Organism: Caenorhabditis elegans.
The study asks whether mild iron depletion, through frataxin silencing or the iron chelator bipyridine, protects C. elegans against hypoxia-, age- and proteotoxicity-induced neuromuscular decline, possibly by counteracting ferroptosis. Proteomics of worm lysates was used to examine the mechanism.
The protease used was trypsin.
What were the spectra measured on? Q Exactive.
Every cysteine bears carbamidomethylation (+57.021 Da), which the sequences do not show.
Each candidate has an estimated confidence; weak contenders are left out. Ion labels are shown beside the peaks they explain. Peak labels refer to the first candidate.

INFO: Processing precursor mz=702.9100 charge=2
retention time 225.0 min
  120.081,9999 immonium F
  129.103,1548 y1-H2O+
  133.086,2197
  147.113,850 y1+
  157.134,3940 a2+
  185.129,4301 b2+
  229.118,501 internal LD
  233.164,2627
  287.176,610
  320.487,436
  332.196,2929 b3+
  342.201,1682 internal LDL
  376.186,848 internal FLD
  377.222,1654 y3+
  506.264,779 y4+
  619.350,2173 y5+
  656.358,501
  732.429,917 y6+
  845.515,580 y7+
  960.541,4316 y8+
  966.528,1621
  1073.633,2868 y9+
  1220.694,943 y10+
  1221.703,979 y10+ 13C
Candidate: LAFLDLLLEMVK (0.99)
Formula: C67H113N13O17S; Intensity explained: 84%; Observed mass: 1403.805 Da